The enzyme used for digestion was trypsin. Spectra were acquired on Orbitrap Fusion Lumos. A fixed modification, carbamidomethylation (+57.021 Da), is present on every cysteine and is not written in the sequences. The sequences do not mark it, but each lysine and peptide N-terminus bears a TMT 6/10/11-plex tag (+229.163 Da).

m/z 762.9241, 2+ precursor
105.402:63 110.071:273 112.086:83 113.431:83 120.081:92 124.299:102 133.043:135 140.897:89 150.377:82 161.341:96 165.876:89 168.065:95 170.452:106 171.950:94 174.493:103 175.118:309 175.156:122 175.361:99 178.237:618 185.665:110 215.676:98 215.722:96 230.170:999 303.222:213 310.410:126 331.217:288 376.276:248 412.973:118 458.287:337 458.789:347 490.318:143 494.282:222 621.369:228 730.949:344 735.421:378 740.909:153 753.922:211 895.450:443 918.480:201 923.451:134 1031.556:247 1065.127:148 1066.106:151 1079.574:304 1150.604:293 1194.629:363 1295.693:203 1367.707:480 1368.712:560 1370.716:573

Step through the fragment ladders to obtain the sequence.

The precursor, m/z 762.9241 with charge state 2+, has neutral mass 1523.834 Da.

y series | from C-terminus | start H2O + H+ (19.018):
y1 175.118: +156.100 = R
y? 918.480: +743.362 = an unassigned stretch
y? 1031.556: +113.076 = L/I
y? 1194.629: +163.073 = Y
From the end of the y ladder to the whole peptide (MH+): 330.21 = T with the terminal +229.16

b series, N-terminal end first, starting from the mass of a proton (1.007):
b1 331.217: +330.210 = T with the terminal +229.16
b2 494.282: +163.065 = Y
b4 735.421: +241.139 = a mass that would fit L/I + Q
b5 895.450: +160.029 = C(+57.02)
b7 1079.574: +184.124 = a mass that would fit A + L/I
b8 1150.604: +71.030 = A
Step from the final b ion to the whole peptide (MH+ - H2O): 356.23 = an unassigned stretch

b 735.421 plus y 918.480 differs from the neutral mass plus two protons by 128.05 = Q
b 1150.604 plus y 175.118 differs from the neutral mass plus two protons by 200.13 = a mass that would fit L/I + S, or T + V

Partial sequence: TYLQC[184.124]A[200.13]R. Any L could be I.

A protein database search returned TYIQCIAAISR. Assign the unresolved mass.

Gap 184.124 -> IA (184.121)
Gap 200.13 -> IS (200.116)
The peptide's calculated mass is 1523.833 Da.

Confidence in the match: 0.99
Fragment annotation:
ion	m/z
imm R-NH3	112.086
imm C(cam)	133.043
y1	175.118
tag ion	230.170
a1	303.222
b1	331.217
b2	494.282
b4	735.421
precursor-H2O++	753.922
b5	895.450
y8	918.480
y9	1031.556
b7	1079.574
b8	1150.604
y10	1194.629